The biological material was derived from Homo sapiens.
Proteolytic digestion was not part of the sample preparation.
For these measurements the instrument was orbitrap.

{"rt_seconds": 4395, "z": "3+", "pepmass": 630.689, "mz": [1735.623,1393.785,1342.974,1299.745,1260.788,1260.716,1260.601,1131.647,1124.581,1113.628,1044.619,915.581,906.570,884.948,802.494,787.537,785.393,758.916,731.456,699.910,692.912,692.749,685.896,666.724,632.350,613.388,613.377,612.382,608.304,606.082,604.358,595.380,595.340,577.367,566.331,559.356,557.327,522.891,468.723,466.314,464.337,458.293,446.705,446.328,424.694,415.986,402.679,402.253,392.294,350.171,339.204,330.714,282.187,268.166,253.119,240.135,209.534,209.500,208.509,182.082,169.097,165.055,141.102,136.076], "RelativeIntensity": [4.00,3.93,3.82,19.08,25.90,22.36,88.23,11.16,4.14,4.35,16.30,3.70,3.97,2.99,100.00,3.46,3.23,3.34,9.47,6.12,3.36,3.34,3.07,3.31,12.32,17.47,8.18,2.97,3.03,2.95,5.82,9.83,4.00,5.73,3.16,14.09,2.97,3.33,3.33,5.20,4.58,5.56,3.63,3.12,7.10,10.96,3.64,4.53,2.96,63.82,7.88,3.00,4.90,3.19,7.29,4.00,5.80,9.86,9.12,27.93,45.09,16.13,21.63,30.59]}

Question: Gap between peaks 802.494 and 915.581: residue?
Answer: Spacing 113.087 -> leucine or isoleucine (L/I), residue mass 113.084.

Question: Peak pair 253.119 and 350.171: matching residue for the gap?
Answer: The match is proline (P): gap 97.052, residue mass 97.053.

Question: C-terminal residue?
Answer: Tyrosine (Y).

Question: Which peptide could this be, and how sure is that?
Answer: VRPLPPAAIESPAVAAPAY - confident

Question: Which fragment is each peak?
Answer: y1+ +Y at 182.082, y2+ +A at 253.119, y3+ +P at 350.171, b4+ at 466.314, b5++ +P at 282.187, b6++ +P at 330.714, b7+ +A at 731.456, b8+ +A at 802.494, b9+ +I at 915.581, b9++ at 458.293, b10+ +E at 1044.619, b11+ +S at 1131.647, b11++ at 566.331, b13+ +PA at 1299.745, b14++ +V at 699.910, b11-H2O++ at 557.327, internal PA-CO at 141.102, internal PA at 169.097, internal PAA at 240.135, internal PAV at 268.166, internal PAVA at 339.204, imm. Y at 136.076

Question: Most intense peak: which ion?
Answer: The peak at m/z 802.494 is b8+: the first 8 residues (VRPLPPAA), charge 1+.

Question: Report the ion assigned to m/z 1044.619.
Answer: m/z 1044.619 = b10+; the first 10 residues (VRPLPPAAIE), charge 1+.